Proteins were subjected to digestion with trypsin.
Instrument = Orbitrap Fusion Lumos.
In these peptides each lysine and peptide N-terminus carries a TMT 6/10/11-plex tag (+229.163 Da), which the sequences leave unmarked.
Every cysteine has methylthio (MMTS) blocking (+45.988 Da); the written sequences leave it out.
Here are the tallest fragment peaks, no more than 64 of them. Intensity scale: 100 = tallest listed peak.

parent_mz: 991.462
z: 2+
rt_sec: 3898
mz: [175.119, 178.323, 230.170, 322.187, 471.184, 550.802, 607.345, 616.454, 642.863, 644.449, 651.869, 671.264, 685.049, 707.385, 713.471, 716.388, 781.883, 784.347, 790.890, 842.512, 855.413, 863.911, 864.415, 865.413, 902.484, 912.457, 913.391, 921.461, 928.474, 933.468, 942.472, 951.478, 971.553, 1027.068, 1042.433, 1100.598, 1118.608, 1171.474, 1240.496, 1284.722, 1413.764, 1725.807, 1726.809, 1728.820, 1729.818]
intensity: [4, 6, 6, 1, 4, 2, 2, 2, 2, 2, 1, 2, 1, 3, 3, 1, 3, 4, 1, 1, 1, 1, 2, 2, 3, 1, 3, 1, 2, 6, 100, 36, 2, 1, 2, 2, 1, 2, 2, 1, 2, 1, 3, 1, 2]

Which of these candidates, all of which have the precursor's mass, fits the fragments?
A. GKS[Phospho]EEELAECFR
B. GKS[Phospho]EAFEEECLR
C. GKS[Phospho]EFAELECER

It's A: GKS[Phospho]EEELAECFR. Ion matches (b and y): 9 for A, 4 for B and 4 for C.

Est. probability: 0.99
Peak identities: 942.472 -> parent-H3PO4++ | 230.170 -> tag ion | 471.184 -> y3+ | 784.347 -> y6+ | 175.119 -> y1+ | 707.385 -> b9-H3PO4++ | 913.391 -> y7+ | 781.883 -> b10-H3PO4++ | 713.471 -> b3-H3PO4+ | 1042.433 -> y8+ | 644.449 -> b2+ | 1100.598 -> b6-H3PO4+ | 642.863 -> b8-H3PO4++ | 607.345 -> b7-H3PO4++ | 550.802 -> b6-H3PO4++ | 616.454 -> a2+ | 1171.474 -> y9+ | 1240.496 -> y10-H3PO4+ | 1413.764 -> b9-H3PO4+ | 671.264 -> y5+ | 971.553 -> b5-H3PO4+ | 842.512 -> b4-H3PO4+ | 855.413 -> b11-H3PO4++ | 1284.722 -> b8-H3PO4+ | 322.187 -> y2+